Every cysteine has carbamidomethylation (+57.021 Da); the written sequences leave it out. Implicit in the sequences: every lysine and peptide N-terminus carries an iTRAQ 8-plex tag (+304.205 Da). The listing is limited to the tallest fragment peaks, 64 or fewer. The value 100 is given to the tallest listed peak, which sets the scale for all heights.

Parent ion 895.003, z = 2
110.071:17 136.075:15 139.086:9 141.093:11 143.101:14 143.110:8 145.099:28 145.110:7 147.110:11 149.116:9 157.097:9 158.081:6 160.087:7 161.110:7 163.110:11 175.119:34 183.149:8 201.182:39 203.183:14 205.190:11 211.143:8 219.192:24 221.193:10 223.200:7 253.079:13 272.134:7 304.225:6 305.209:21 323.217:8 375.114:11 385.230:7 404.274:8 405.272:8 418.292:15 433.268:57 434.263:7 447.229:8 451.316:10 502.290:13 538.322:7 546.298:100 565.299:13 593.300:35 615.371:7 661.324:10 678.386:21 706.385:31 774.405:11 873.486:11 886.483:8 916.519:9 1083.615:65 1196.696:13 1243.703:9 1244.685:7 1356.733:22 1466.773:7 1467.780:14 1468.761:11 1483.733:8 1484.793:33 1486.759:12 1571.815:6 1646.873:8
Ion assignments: {"175.119": "y(1) +R", "447.229": "y(4) +GTN", "546.298": "y(5) +V", "661.324": "y(6) +D", "774.405": "y(7) +L", "873.486": "y(8) +V", "1083.615": "y(10) +PI", "1196.696": "y(11) +L", "1356.733": "y(12) +C", "433.268": "b(1) +Q", "593.300": "b(2) +C", "706.385": "b(3) +L", "916.519": "b(5) +PI", "1243.703": "b(8) +VLD", "272.134": "y(2)-NH3", "405.272": "a(1)", "565.299": "a(2)", "678.386": "a(3)", "886.483": "precursor-NH3++", "157.097": "internal-VG", "183.149": "internal-LP-CO", "211.143": "internal-LP", "538.322": "internal-PIVLD"}
Peptide call: QCLPIVLDVGTNR, probability 99%
Backbone bonds with an ion: 9 of 12; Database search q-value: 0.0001; Protein match: Malic enzyme (C7M84_009761, A0A423T5V2); Position in protein: 242-254; Species: Penaeus vannamei; Termini: one end was not made by the enzyme; Residues whose order the peaks leave open: P4-I5, G10-N12

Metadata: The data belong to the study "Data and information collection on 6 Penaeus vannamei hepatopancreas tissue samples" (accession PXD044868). Species sampled: Penaeus vannamei. Recorded for this sample: material: hepatopancreas; treatment: white spot syndrome virus infection; time: 12 h post infection. Protease used: trypsin. The instrument was Q Exactive HF.